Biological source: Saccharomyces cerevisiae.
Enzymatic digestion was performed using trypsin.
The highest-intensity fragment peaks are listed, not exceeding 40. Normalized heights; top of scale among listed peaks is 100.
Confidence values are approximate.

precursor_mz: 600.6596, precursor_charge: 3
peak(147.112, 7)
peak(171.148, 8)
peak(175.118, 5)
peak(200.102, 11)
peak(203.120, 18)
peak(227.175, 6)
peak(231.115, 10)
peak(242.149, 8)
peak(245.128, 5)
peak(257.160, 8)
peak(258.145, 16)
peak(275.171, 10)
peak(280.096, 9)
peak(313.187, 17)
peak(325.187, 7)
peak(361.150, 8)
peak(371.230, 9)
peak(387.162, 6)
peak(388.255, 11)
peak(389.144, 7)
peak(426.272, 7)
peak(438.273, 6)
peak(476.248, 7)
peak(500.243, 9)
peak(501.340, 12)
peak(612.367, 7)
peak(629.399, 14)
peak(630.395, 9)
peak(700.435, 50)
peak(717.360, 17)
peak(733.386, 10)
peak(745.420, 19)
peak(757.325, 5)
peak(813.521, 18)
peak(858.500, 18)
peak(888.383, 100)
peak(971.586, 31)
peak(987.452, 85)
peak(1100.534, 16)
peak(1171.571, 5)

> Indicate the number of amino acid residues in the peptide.
16 amino acid residues.

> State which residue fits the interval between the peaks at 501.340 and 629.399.
The interval measures 128.059 and matches glutamine (Q), residue mass 128.059.

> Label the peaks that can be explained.
y1	147.112
y2	275.171
y3	388.255
y4	501.340
y5	629.399
y6	700.435
y7	813.521
b4	389.144
b8	888.383
b9	987.452
b10	1100.534
b11	1171.571
y2-18	257.160
y2-17	258.145
y3-17	371.230
y5-17	612.367
a4	361.150
int(AQ)	200.102
int(LI)	227.175
int(QL)	242.149
int(IAQ)	313.187
int(RDD)	387.162
int(IAQL)	426.272
int(LRDD)	500.243

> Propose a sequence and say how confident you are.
{"(-17.03)-QGGYLRDDVIAQLIQK": "99%"}

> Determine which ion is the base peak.
The m/z 888.383 peak is b8, meaning the first 8 residues (QGGYLRDD), charge 1+.